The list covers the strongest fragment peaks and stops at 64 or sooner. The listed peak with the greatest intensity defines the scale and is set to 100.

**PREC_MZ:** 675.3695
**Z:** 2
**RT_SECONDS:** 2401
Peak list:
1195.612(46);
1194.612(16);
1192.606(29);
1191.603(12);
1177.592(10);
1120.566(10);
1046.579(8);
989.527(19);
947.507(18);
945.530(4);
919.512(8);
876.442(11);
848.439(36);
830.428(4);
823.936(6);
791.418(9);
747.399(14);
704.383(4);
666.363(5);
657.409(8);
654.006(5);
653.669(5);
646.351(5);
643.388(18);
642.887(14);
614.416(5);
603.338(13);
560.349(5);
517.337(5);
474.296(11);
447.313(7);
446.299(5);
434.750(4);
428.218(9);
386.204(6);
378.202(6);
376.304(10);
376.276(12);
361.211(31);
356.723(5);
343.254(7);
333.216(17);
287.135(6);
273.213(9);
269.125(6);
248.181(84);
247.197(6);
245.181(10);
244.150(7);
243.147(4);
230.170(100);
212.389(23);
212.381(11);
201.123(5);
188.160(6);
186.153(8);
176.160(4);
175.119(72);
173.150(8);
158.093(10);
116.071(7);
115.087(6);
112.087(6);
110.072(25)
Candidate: [TMT6plex]-MIETSGVVER
Confidence: 99%
Modifications: a TMT 6/10/11-plex tag on the N-terminus
Share of listed intensity explained: 46%
Cleavages seen: 9 of 9
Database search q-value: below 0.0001
Protein match: Translation initiation factor IF-1 (SEB0016, Q935Y0)
Position in protein: 1-10
Stretches of unproven order: none
Identified fragments: [(175.119, "y(1)"), (646.351, "y(6)"), (747.399, "y(7)"), (876.442, "y(8)"), (989.527, "y(9)"), (361.211, "b(1)"), (474.296, "b(2)"), (603.338, "b(3)"), (704.383, "b(4)"), (791.418, "b(5)"), (848.439, "b(6)"), (947.507, "b(7)"), (1046.579, "b(8)"), (158.093, "y(1)-NH3"), (287.135, "y(2)-NH3"), (386.204, "y(3)-NH3"), (830.428, "b(6)-H2O"), (333.216, "a(1)"), (446.299, "a(2)"), (919.512, "a(7)"), (666.363, "prec-H2O++"), (112.087, "immonium R-NH3"), (230.170, "tag ion")]

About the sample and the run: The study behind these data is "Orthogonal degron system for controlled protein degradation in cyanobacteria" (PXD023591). Material from Synechococcus elongatus PCC 7942 = FACHB-805 was analysed. The study installs and optimizes an orthogonal degron system for inducible, controlled protein degradation in the cyanobacterium Synechococcus elongatus PCC 7942. Proteome-wide effects were assessed by TMT-labelled quantitative proteomics comparing uninduced cultures with cultures induced for 2 h and 4 h, three replicates each, all multiplexed in one run. Conditions of this sample: strain: PCC 7942; method: TMT labelling, nanoLC-MS/MS Q Exactive HF-X, HCD DDA; mixed conditions: uninduced, 2 h induced, 4 h induced degron system (3 replicates each). The protease used was trypsin.